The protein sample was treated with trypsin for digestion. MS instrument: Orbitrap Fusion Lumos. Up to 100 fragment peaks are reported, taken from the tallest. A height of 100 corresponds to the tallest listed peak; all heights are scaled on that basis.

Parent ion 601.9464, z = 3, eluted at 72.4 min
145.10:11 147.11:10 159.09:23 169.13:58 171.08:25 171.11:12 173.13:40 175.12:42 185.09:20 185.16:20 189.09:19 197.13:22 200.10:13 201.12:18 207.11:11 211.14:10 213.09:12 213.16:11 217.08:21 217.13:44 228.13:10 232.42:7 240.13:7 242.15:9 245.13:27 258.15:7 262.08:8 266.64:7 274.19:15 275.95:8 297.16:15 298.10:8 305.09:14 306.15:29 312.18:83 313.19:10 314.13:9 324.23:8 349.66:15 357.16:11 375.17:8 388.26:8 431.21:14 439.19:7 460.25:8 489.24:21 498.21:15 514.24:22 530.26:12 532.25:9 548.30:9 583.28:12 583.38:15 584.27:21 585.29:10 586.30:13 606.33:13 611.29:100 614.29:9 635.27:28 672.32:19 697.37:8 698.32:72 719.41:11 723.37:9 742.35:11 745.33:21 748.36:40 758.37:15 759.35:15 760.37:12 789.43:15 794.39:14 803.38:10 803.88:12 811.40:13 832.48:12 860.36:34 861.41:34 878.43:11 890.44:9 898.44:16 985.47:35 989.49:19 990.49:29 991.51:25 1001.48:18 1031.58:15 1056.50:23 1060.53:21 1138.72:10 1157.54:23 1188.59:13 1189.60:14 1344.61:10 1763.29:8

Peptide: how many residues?
Residue count: 16.

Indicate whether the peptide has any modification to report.
No, none to report.

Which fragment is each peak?
159.09 [W immonium], 175.12 [y1], 189.09 [a2], 217.08 [b2], 306.15 [y5 2+], 312.18 [y2], 314.13 [b3], 349.66 [y6 2+], 514.24 [y4], 611.29 [y5], 672.32 [y12 2+], 698.32 [y6], 794.39 [y14 2+], 811.40 [y7], 898.44 [y8], 985.47 [y9], 1056.50 [y10], 1157.54 [y11]

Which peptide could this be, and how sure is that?
TDPFWTASSLSPSDHR
Posterior probability: 0.99
Other contenders: n/a

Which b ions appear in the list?
b2 and b3.

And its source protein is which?
Glycerophosphodiester phosphodiesterase domain-containing protein 5 (GDPD5, Q8WTR4), residues 317 to 332.

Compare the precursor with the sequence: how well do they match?
Against the calculated m/z of 601.9481, the error is -2.8 ppm.

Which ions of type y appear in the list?
y1, y2, y4, y5, y6, y7, y8, y9, y10, y11, y12 and y14.